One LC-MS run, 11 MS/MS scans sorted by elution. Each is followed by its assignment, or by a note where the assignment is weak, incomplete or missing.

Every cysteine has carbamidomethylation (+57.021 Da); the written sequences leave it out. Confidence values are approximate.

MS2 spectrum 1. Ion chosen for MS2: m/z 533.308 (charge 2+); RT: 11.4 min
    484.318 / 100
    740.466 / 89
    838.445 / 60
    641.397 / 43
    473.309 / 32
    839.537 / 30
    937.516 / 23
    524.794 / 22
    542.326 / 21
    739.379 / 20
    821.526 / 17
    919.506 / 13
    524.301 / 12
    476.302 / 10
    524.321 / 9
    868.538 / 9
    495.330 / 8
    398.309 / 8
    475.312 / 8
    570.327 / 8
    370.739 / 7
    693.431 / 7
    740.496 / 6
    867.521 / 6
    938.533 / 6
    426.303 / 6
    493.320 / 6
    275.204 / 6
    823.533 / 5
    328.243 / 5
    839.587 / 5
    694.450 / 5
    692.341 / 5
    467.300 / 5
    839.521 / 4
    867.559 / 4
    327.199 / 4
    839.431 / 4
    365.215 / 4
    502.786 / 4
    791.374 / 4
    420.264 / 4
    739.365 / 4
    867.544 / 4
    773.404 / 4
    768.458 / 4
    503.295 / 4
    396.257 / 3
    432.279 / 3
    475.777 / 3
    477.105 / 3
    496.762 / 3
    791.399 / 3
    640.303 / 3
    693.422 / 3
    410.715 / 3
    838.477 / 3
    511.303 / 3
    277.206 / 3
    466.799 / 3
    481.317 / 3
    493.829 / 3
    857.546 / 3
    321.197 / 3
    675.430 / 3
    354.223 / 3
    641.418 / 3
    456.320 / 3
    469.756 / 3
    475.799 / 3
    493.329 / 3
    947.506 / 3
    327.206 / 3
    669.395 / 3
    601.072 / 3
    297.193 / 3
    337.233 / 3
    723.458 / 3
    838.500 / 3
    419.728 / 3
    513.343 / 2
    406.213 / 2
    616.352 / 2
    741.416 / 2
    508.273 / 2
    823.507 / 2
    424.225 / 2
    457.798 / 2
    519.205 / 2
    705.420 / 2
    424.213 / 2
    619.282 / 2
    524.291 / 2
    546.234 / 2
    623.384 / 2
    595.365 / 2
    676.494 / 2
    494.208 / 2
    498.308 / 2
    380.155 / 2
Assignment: KVVVS[+79.9663]PTKK
Assignment confidence: high
Assignments: 484.318 = precursor-H3PO4++ | 740.466 = y7-H3PO4 | 838.445 = y7 | 641.397 = y6-H3PO4 | 473.309 = y4 | 839.537 = y8-H3PO4 | 937.516 = y8 | 524.794 = precursor-NH3++ | 542.326 = y5-H3PO4 | 739.379 = y6 | 821.526 = b8-H3PO4 | 919.506 = b8 | 524.301 = precursor-H2O++ | 495.330 = b5-H3PO4 | 370.739 = y7-H3PO4++ | 693.431 = b7-H3PO4 | 426.303 = b4 | 275.204 = y2 | 420.264 = y8-H3PO4++ | 773.404 = b7-H2O | 791.399 = b7 | 640.303 = y5 | 410.715 = y7-H2O++ | 321.197 = y6-H3PO4++ | 419.728 = y7++

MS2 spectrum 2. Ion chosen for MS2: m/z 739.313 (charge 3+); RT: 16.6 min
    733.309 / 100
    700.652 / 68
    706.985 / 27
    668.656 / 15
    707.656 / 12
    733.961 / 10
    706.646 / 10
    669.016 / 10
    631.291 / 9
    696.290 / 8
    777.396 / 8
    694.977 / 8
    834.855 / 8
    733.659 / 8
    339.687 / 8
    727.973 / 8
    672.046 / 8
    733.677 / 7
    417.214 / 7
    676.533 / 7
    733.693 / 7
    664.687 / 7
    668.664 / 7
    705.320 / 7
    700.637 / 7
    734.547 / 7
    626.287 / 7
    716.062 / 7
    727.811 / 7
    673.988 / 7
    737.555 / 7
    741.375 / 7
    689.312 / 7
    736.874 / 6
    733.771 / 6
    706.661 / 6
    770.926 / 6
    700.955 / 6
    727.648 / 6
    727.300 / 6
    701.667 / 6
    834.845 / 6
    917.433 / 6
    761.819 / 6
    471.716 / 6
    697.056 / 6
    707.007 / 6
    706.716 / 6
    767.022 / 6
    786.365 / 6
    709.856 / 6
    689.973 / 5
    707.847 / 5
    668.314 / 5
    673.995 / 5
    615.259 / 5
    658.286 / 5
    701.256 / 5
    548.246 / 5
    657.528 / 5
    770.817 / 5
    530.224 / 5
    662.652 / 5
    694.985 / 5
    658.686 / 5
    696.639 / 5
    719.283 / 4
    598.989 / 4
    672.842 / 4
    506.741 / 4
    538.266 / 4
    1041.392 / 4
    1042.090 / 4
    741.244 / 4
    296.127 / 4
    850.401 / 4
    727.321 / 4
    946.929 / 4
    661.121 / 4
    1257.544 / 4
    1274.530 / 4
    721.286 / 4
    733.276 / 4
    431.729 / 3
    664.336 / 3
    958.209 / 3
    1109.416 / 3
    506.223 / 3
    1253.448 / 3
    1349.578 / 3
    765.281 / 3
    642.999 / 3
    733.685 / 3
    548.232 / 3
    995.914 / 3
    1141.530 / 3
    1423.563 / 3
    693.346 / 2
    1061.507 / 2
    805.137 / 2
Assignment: EPSAYQSSTRS[+79.9663]PS[+79.9663]PYSRR
Assignment confidence: medium
Alternative assignments: EPSAYQSSTRS[+79.9663]PSPY[+79.9663]SRR - very low; EPSAYQSSTRS[+79.9663]PSPYS[+79.9663]RR - very low
Too few site-determining ions to place the modification firmly.
Assignments for the leading candidate: 733.309 = precursor-H2O+++ | 706.646 = precursor-H3PO4+++ | 696.290 = y17+++ | 339.687 = y5++ | 727.300 = y11++ | 834.845 = y13++ | 761.819 = y12-H2O++ | 471.716 = y7++ | 658.286 = b6-H2O | 770.817 = y12++ | 530.224 = b5-H2O | 296.127 = b3-H2O | 1109.416 = y8 | 506.223 = y8-H3PO4++ | 548.232 = b5

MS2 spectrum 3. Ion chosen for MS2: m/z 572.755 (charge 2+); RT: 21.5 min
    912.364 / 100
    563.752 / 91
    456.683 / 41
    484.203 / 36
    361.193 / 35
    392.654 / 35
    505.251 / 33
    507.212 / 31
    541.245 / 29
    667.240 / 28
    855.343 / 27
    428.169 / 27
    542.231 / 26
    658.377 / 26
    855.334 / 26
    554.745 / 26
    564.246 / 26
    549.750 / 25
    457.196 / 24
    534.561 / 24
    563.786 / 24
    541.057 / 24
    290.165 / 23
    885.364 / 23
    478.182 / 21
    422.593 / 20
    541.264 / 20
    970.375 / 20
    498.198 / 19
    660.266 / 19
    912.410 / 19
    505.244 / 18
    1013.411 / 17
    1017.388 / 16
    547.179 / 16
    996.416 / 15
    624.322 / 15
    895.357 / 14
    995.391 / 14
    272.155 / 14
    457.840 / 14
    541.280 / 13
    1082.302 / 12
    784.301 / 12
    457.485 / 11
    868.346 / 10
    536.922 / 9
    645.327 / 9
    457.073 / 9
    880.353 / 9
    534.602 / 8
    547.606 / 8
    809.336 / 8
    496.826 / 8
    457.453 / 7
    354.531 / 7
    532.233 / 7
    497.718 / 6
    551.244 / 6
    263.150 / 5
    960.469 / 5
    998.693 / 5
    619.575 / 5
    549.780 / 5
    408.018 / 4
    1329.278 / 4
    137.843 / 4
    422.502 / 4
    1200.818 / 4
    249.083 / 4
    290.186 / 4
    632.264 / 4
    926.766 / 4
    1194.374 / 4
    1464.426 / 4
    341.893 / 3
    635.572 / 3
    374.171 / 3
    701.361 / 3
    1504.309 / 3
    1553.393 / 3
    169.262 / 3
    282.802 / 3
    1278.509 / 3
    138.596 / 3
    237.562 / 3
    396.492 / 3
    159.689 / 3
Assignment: RPEGTY[+79.9663]AGTL
Assignment confidence: medium
Assignments: 912.364 = b8 | 563.752 = precursor-H2O++ | 456.683 = b8++ | 392.654 = b6++ | 507.212 = b9++ | 855.343 = b7 | 428.169 = b7++ | 564.246 = precursor-NH3++ | 970.375 = y9-H2O | 498.198 = b9-H2O++ | 1013.411 = b9 | 995.391 = b9-H2O | 541.280 = b5 | 784.301 = b6

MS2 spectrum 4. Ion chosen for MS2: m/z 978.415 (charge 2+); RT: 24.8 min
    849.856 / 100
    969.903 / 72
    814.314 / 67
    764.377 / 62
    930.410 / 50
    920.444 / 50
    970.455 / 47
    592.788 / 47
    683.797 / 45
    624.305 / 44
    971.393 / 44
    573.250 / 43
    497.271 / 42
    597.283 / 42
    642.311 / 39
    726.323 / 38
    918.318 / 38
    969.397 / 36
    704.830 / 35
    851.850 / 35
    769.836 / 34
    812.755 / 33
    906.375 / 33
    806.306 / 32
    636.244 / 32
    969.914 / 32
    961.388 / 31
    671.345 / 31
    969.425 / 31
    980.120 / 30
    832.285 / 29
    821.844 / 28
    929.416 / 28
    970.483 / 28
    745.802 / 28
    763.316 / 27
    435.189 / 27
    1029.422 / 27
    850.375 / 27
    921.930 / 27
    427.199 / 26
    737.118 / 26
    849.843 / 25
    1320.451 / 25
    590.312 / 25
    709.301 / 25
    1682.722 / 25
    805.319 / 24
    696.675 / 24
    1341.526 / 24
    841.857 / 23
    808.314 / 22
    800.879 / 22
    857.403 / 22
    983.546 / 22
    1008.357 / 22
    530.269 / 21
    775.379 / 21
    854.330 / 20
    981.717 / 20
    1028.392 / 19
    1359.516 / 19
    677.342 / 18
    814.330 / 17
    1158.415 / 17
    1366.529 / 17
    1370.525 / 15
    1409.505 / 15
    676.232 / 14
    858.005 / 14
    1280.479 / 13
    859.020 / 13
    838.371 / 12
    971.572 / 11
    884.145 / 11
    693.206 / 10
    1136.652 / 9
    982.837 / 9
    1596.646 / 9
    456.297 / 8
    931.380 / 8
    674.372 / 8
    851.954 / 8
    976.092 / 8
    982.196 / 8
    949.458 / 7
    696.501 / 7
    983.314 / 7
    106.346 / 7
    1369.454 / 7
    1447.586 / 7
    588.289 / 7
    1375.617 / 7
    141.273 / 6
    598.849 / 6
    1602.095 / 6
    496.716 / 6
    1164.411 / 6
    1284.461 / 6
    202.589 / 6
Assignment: QEPLEEDS[+79.9663]PSSSSAGLDK
Assignment confidence: medium
Alternative assignments: QEPLEEDSPS[+79.9663]SSSAGLDK - very low
Too few site-determining ions to place the modification firmly.
Assignments for the leading candidate: 849.856 = y16++ | 969.903 = precursor-NH3++ | 764.377 = y8 | 597.283 = b5 | 726.323 = b6 | 969.397 = precursor-H2O++ | 929.416 = precursor-H3PO4++ | 590.312 = y6 | 709.301 = b6-NH3 | 1341.526 = y13-H2O | 800.879 = y16-H3PO4++ | 1008.357 = b8 | 1359.516 = y13 | 677.342 = y7 | 1366.529 = b12

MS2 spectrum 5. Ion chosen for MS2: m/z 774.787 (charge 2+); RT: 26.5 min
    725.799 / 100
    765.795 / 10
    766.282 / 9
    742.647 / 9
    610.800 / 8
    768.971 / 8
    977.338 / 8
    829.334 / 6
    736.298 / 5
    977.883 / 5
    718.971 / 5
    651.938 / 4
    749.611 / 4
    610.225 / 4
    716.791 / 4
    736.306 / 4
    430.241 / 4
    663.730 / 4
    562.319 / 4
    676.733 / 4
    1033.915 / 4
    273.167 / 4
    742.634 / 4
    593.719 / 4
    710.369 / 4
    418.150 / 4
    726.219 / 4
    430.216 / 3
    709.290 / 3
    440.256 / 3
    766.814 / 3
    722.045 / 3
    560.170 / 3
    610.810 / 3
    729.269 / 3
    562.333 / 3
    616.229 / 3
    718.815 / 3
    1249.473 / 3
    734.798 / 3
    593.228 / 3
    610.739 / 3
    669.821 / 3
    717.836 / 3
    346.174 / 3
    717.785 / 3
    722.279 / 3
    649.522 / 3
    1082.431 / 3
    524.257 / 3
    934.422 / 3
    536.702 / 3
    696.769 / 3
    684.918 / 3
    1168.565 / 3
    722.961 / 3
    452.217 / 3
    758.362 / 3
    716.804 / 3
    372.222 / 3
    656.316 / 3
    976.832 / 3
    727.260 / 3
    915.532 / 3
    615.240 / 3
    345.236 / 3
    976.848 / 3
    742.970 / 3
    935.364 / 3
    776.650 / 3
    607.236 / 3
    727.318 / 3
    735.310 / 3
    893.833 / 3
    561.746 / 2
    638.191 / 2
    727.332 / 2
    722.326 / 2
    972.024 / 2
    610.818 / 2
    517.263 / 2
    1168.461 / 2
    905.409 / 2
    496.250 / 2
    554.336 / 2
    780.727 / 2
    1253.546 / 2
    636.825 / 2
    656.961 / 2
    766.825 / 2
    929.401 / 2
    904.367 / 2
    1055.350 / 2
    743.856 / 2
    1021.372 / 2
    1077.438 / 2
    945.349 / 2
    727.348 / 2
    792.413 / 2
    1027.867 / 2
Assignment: RGS[+79.9663]FSSENY[+79.9663]WR
Assignment confidence: medium
Assignments: 725.799 = precursor-H3PO4++ | 765.795 = precursor-H2O++ | 766.282 = precursor-NH3++ | 430.216 = b4-H3PO4 | 615.240 = b5 | 1168.461 = y8 | 1021.372 = y7 | 945.349 = b8

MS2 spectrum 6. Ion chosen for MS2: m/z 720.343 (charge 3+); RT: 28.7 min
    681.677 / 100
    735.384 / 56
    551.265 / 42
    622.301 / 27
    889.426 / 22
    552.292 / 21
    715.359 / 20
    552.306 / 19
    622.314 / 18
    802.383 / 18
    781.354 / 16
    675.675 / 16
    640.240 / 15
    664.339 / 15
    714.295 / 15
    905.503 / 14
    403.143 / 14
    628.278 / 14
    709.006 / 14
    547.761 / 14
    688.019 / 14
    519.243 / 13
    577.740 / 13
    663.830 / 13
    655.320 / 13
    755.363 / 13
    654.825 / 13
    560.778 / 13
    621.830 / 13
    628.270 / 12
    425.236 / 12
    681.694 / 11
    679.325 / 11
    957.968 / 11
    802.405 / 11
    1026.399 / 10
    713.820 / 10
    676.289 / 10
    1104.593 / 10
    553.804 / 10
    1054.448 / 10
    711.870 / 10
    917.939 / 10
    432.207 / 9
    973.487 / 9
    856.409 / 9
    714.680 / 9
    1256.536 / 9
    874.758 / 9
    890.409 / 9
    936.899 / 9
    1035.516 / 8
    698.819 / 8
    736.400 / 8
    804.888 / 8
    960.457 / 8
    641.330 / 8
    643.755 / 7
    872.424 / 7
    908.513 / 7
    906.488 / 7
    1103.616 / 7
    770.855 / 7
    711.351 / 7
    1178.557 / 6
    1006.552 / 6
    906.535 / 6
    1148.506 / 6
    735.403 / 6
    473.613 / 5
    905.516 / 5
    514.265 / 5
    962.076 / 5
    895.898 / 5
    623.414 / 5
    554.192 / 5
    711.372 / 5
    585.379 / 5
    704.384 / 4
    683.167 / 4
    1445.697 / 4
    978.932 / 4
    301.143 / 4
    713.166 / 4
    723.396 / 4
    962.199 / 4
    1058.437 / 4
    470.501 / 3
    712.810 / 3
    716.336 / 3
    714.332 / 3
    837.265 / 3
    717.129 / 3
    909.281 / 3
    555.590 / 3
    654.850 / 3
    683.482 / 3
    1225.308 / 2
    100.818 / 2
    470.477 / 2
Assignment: KVTAEADSSS[+79.9663]PTGILATSESK
Assignment confidence: fairly high
Assignments: 735.384 = y7 | 551.265 = y5 | 622.301 = y6 | 889.426 = b9 | 715.359 = b7 | 552.306 = y11++ | 905.503 = y9 | 663.830 = b14-H3PO4++ | 679.325 = y13++ | 957.968 = b20-H3PO4++ | 802.405 = b8 | 713.820 = y14-H2O++ | 432.207 = y4-H2O | 714.680 = precursor-NH3+++ | 890.409 = b18-NH3++ | 804.888 = b16++ | 872.424 = b9-NH3 | 1103.616 = y11 | 1006.552 = y10 | 712.810 = b14++ | 714.332 = precursor-H2O+++

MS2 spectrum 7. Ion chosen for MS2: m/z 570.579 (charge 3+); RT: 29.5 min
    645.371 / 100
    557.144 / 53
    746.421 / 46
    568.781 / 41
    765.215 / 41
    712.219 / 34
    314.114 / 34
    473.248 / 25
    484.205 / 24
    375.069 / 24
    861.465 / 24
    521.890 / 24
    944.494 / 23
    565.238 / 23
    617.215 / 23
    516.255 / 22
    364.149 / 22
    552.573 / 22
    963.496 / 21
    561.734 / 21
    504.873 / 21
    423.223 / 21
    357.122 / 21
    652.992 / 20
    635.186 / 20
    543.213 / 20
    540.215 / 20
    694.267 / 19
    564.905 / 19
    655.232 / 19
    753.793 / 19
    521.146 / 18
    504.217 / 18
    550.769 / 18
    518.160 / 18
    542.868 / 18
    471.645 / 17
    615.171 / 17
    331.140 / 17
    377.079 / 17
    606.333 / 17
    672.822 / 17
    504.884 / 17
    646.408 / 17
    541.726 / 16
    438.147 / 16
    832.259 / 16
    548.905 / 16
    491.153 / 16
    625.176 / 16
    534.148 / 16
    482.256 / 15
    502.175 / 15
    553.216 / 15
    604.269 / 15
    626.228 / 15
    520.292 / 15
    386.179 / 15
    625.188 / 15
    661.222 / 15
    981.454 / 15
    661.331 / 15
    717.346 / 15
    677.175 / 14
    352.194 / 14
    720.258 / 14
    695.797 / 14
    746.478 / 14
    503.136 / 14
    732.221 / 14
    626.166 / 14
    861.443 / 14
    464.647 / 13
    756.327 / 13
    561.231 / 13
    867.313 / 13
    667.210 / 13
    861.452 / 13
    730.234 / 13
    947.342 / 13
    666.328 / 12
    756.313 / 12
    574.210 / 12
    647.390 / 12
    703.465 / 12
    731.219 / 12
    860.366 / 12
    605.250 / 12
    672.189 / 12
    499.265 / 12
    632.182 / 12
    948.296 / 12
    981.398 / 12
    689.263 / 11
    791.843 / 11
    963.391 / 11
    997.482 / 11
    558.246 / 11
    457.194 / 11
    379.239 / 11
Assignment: QAMY[+79.9663]SSTDTFTHLK
Assignment confidence: fairly high
Assignments: 645.371 = y5 | 557.144 = b4-NH3 | 746.421 = y6 | 568.781 = y10++ | 314.114 = b3-NH3 | 944.494 = y8-H2O | 565.238 = precursor-NH3+++ 13C | 516.255 = y9-H2O++ | 364.149 = internal-DTF | 564.905 = precursor-NH3+++ | 331.140 = b3 | 832.259 = b7-NH3 | 386.179 = internal-FTH | 352.194 = internal-THL | 861.443 = y7 | 730.234 = b6-H2O | 731.219 = b6-NH3 | 499.265 = internal-FTHL

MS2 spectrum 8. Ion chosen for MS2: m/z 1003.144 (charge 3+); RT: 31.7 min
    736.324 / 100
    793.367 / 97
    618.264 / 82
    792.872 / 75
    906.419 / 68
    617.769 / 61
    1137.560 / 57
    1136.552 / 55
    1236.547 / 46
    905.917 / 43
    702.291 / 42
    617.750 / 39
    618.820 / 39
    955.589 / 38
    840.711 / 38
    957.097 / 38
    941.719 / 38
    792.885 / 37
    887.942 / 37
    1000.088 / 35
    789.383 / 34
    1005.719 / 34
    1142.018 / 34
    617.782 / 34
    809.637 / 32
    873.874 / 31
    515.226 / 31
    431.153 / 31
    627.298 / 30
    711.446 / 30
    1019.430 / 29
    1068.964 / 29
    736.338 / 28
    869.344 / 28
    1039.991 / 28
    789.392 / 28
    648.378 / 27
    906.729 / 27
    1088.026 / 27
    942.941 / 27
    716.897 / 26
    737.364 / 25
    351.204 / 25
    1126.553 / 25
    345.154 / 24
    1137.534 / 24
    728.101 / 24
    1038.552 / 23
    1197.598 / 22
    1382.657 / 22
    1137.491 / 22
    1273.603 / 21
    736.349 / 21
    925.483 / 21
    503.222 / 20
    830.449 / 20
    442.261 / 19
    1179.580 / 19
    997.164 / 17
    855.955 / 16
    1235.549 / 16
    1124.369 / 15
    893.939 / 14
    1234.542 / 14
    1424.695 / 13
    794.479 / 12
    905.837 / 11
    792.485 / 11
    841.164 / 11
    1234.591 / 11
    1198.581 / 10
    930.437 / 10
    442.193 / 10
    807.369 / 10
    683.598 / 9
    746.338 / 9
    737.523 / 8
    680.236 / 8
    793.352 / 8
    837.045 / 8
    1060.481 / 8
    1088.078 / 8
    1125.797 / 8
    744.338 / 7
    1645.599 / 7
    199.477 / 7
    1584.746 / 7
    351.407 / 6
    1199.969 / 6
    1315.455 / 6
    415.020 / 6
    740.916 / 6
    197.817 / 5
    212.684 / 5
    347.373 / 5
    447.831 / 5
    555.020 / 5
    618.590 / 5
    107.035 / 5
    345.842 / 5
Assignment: YGGSVGSQPPPVAPEPGPVPSS[+79.9663]PSQEPPTK
Assignment confidence: low
Alternative assignments: YGGSVGSQPPPVAPEPGPVPSSPS[+79.9663]QEPPTK - very low; YGGSVGSQPPPVAPEPGPVPS[+79.9663]SPSQEPPTK - very low
Too few site-determining ions to place the modification firmly.
Assignments for the leading candidate: 736.324 = b8 | 793.367 = y15++ 13C | 792.872 = y15++ | 906.419 = y17++ 13C | 617.769 = y11++ | 1136.552 = y22++ | 905.917 = y17++ | 1088.026 = y21++ | 351.204 = internal-PGPV | 1126.553 = b12 | 1197.598 = b13 | 1137.491 = y10 | 503.222 = b6-H2O | 442.261 = y4 | 1179.580 = b13-H2O | 1235.549 = y11 13C | 1234.542 = y11 | 930.437 = b10 | 442.193 = internal-PSQE | 744.338 = y14++ | 1584.746 = y15

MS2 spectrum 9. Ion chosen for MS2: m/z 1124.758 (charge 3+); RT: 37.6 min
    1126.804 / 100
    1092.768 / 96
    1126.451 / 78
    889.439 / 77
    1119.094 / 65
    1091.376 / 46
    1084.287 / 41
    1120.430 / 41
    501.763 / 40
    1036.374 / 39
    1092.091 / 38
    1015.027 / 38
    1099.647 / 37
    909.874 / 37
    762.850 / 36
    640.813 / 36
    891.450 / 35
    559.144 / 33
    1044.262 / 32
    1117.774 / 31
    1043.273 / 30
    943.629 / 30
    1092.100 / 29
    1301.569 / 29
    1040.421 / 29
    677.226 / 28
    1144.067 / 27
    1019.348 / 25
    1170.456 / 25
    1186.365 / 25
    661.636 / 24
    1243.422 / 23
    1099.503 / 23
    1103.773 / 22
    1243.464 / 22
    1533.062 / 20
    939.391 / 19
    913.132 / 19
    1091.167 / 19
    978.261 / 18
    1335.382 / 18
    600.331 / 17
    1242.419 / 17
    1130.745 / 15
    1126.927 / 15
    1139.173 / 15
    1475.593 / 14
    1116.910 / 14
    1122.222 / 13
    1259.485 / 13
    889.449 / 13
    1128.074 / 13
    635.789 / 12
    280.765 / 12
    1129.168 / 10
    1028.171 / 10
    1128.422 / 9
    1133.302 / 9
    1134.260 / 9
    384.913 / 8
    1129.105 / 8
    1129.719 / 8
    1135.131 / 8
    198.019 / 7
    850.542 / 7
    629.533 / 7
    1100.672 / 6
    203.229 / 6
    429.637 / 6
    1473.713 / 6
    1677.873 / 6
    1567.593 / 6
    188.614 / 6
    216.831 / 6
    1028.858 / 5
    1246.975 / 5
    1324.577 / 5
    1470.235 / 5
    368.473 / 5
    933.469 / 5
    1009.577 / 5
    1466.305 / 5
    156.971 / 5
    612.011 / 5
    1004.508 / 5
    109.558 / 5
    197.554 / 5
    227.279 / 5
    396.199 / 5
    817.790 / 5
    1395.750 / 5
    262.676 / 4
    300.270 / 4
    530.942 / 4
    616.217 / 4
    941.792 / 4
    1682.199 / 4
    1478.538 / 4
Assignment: Y[+79.9663]FDTNSEVEEES[+79.9663]EEDEDYIPSEDWKK
Assignment confidence: low
Assignments: 889.439 = y7 | 1119.094 = precursor-NH3+++ | 501.763 = y8++ | 1036.374 = b8 | 762.850 = y12++ | 640.813 = y10++ | 1092.100 = precursor-H3PO4+++ | 1019.348 = b8-NH3

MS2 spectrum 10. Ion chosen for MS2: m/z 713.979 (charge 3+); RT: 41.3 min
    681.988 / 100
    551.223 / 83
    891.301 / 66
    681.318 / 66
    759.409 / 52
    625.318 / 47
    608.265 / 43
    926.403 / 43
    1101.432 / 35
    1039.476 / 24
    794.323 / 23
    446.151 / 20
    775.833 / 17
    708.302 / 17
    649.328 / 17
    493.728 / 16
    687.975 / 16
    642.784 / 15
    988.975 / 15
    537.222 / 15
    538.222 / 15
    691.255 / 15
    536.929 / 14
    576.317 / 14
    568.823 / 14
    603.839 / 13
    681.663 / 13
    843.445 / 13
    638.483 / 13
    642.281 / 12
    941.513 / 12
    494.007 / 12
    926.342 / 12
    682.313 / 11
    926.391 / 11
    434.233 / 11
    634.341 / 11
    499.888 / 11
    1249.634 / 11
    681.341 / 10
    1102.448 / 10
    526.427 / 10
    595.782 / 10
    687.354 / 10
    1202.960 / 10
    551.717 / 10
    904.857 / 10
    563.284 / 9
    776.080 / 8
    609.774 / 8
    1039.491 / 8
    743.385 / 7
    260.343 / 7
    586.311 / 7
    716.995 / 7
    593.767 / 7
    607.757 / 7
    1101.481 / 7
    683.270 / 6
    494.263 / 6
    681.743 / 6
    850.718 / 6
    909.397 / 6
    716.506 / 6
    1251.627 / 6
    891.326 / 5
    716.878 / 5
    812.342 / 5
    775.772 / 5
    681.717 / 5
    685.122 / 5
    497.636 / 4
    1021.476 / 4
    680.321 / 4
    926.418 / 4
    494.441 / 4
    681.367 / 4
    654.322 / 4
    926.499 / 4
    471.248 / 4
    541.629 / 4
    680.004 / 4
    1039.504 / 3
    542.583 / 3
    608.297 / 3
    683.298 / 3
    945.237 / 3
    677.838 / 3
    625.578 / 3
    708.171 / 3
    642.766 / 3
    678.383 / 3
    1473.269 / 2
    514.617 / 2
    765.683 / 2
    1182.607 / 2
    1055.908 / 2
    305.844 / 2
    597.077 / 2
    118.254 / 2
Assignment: HRGS[+79.9663]EEDPLLS[+79.9663]PVETWK
Assignment confidence: fairly high
Assignments: 551.223 = b9++ | 891.301 = b7 | 681.318 = precursor-H3PO4+++ | 759.409 = y6 | 625.318 = y10++ | 926.403 = y7 | 1101.432 = b9 | 446.151 = b7++ | 708.302 = precursor-NH3+++ | 642.784 = b11-H3PO4++ 13C | 691.255 = b11++ | 576.317 = y10-H3PO4++ | 642.281 = b11-H3PO4++ | 941.513 = y8-H3PO4 | 434.233 = y3 | 1249.634 = y10 | 687.354 = internal-PLLS[+79.9663]PV | 563.284 = y4 | 1039.491 = y8 | 607.757 = b10++ | 1021.476 = y8-H2O

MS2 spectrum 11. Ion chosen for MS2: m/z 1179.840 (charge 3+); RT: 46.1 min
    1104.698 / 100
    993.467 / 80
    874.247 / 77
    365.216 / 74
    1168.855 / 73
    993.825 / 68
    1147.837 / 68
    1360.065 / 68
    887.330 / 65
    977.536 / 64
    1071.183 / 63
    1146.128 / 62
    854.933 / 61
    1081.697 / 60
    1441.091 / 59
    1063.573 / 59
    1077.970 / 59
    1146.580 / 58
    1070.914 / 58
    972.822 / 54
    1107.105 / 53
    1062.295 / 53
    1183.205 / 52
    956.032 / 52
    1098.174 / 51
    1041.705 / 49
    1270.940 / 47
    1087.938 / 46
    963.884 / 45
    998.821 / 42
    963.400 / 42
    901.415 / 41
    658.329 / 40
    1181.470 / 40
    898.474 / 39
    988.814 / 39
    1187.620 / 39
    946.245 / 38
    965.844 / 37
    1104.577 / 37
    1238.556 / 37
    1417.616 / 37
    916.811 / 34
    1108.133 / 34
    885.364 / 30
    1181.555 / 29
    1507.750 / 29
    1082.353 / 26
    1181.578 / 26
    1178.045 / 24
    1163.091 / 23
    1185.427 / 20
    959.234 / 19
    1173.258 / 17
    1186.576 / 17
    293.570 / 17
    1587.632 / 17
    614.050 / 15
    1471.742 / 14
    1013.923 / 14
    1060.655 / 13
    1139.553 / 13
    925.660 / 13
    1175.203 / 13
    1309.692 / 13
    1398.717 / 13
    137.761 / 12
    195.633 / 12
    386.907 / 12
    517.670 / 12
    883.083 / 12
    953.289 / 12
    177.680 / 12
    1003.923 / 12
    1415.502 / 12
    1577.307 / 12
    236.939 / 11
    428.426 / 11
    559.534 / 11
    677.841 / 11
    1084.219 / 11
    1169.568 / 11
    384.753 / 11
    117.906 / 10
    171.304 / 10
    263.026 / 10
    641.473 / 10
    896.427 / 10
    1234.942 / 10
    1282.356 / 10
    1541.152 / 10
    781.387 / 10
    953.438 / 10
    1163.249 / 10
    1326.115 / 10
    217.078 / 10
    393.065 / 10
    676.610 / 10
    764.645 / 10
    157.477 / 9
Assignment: KT[+79.9663]PEGDAS[+79.9663]PSTPEENETTTTSAFTIQEYFAK
Assignment confidence: very low
Alternative assignments: KTPEGDAS[+79.9663]PST[+79.9663]PEENETTTTSAFTIQEYFAK - very low; KTPEGDAS[+79.9663]PS[+79.9663]TPEENETTTTSAFTIQEYFAK - very low; FGQVT[+79.9663]HSACVVVSGSESEAESSSGGELDDAFRR - very low
Assignments for the leading candidate: 365.216 = y3 | 854.933 = y15++ | 1441.091 = b26++ | 1146.580 = y9 | 898.474 = y7 | 965.844 = b17++

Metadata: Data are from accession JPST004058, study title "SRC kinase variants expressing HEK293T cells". Source species: Homo sapiens. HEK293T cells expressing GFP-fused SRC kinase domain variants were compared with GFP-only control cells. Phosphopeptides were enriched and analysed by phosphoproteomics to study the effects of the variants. The proteins underwent trypsin digestion.